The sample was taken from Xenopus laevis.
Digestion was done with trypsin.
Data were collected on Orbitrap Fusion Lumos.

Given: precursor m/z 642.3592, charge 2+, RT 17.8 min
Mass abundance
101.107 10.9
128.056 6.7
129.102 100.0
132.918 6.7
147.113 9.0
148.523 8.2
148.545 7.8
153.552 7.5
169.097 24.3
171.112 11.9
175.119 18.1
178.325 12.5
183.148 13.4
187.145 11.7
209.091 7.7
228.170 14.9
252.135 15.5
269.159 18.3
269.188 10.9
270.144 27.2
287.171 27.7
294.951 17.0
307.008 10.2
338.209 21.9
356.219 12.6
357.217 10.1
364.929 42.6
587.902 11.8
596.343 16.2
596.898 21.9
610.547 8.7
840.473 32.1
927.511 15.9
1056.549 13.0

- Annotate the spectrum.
  y1 175.119
y5 596.343
y7 840.473
y8 927.511
y9 1056.549
b2 228.170
b3 357.217
a1 101.107

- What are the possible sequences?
  KVESPFPPVQR - 99%

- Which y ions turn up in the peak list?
  y1, y5, y7, y8 and y9.

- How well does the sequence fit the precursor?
  The calculated m/z is 642.3590, so the error is +0.4 ppm.